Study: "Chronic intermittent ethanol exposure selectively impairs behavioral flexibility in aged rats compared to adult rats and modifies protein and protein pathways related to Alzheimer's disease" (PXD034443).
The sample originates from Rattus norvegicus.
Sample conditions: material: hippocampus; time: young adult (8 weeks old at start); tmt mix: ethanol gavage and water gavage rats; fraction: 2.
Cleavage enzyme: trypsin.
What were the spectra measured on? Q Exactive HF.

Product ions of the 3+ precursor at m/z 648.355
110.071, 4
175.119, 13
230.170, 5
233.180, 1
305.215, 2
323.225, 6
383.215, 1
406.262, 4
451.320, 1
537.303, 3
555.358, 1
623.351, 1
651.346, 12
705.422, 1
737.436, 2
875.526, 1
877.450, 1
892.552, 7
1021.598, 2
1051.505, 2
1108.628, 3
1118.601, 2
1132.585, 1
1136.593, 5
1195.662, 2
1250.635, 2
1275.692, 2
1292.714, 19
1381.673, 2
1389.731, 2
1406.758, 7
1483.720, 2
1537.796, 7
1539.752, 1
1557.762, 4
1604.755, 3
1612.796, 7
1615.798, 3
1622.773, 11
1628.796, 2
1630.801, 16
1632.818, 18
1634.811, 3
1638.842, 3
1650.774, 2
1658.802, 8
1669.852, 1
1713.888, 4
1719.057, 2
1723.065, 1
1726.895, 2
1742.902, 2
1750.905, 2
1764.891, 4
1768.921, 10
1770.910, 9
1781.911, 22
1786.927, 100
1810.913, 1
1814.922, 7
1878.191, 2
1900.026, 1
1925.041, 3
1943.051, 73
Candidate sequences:
1) (+304.21)-TMNPSSEGLK(+304.21)DR, confident, 99%
Molecular formula: C69[13C]14H141N19[15N]4O27S
Matched intensity: 36%
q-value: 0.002
Neutral mass: 1942.043 Da
Peptide ends: one end was not made by the enzyme
Marked peaks:
110.071, 4 n/a
175.119, 13 y1
230.170, 5 n/a
233.180, 1 n/a
305.215, 2 cleaved tag
323.225, 6 n/a
383.215, 1 n/a
406.262, 4 b1
451.320, 1 n/a
537.303, 3 b2
555.358, 1 n/a
623.351, 1 a3
651.346, 12 b3
705.422, 1 y3-NH3
737.436, 2 n/a
875.526, 1 y5-NH3
877.450, 1 n/a
892.552, 7 y5
1021.598, 2 y6
1051.505, 2 b7
1108.628, 3 y7
1118.601, 2 n/a
1132.585, 1 n/a
1136.593, 5 n/a
1195.662, 2 y8
1250.635, 2 n/a
1275.692, 2 y9-NH3
1292.714, 19 y9
1381.673, 2 n/a
1389.731, 2 y10-NH3
1406.758, 7 y10
1483.720, 2 n/a
1537.796, 7 y11
1539.752, 1 n/a
1557.762, 4 n/a
1604.755, 3 n/a
1612.796, 7 n/a
1615.798, 3 n/a
1622.773, 11 n/a
1628.796, 2 n/a
1630.801, 16 n/a
1632.818, 18 n/a
1634.811, 3 n/a
1638.842, 3 n/a
1650.774, 2 n/a
1658.802, 8 n/a
1669.852, 1 n/a
1713.888, 4 n/a
1719.057, 2 n/a
1723.065, 1 n/a
1726.895, 2 n/a
1742.902, 2 n/a
1750.905, 2 n/a
1764.891, 4 n/a
1768.921, 10 n/a
1770.910, 9 n/a
1781.911, 22 n/a
1786.927, 100 n/a
1810.913, 1 n/a
1814.922, 7 n/a
1878.191, 2 n/a
1900.026, 1 n/a
1925.041, 3 n/a
1943.051, 73 prec